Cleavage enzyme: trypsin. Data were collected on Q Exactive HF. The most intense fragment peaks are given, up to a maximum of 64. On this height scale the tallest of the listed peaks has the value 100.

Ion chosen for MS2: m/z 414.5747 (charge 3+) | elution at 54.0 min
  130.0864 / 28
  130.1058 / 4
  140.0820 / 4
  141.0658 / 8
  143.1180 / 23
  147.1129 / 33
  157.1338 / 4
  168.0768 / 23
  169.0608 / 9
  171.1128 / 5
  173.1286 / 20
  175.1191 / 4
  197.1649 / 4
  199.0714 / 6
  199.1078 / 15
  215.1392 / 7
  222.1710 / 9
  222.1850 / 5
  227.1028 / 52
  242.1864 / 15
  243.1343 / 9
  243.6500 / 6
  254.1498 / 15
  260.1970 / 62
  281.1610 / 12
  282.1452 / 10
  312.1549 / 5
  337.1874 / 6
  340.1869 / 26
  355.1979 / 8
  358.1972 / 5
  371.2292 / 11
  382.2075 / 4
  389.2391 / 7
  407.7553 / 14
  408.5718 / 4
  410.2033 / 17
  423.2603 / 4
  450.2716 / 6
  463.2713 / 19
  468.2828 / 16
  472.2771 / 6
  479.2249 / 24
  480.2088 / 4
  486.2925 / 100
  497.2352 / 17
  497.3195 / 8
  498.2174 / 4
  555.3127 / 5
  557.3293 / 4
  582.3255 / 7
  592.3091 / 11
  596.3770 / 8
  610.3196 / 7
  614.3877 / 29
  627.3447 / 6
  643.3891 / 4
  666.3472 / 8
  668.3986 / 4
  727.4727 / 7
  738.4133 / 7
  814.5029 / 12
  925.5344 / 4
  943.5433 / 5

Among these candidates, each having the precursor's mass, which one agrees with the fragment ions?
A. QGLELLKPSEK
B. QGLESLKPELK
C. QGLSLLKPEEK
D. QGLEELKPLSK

B, peptide QGLESLKPELK. Match counts for b and y ions: 6 for A, 12 for B, 4 for C and 6 for D.

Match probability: 99%
Explained peaks: y1-NH3 at 130.09, internal-GL-CO at 143.12, y1 at 147.11, b2-H2O at 168.08, b2-NH3 at 169.06, internal-GL at 171.11, internal-PE-CO at 199.11, internal-LE-CO at 215.14, internal-PE at 227.10, y2-H2O at 242.19, internal-LE at 243.13, y4++ at 243.65, y2 at 260.20, b3-H2O at 281.16, b3-NH3 at 282.15, internal-KPE-H2O at 337.19, internal-PEL at 340.19, internal-KPE at 355.20, y3-H2O at 371.23, y3 at 389.24, y7++ at 407.76, precursor-H2O+++ at 408.57, b4-H2O at 410.20, y8-H2O++ at 463.27, y4-H2O at 468.28, y8++ at 472.28, y4 at 486.29, b5-H2O at 497.24, b5-NH3 at 498.22, y10++ at 557.33, y5-H2O at 596.38, b6-H2O at 610.32, y5 at 614.39, y6 at 727.47, b7-H2O at 738.41, y7 at 814.50, y8-H2O at 925.53, y8 at 943.54